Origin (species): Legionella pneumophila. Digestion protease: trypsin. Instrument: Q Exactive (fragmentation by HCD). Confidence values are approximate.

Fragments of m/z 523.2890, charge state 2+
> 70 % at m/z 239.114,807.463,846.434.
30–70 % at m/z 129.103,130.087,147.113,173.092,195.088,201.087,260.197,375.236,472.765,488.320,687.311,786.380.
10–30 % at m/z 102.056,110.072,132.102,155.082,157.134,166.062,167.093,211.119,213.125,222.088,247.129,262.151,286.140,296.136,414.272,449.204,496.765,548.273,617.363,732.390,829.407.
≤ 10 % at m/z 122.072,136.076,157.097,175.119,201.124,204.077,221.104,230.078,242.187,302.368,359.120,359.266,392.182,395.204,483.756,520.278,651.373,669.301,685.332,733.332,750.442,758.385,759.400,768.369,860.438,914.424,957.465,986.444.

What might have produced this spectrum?
THGVEYVIK (prob. 99%)

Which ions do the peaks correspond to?
- 102.056: Imm-E
- 110.072: Imm-H
- 129.103: y1-H2O
- 130.087: y1-NH3
- 136.076: Imm-Y
- 147.113: y1
- 157.097: GV internal
- 167.093: HG-CO internal
- 195.088: HG internal
- 211.119: a2
- 221.104: b2-H2O
- 239.114: b2
- 242.187: y2-H2O
- 260.197: y2
- 286.140: GVE internal
- 296.136: b3
- 359.266: y3
- 392.182: VEY internal
- 395.204: b4
- 449.204: GVEY internal
- 472.765: y8^2
- 651.373: y5
- 669.301: b6-H2O
- 687.311: b6
- 750.442: y6
- 758.385: a7
- 768.369: b7-H2O
- 786.380: b7
- 807.463: y7
Further peaks fit a co-eluting peptide: AENDEILSR, 2+, precursor 523.76. Ions: y1 175.119, b2 201.087, y2 262.151, y3 375.236, y4 488.320, y5 617.363, y6 732.390, y7 846.434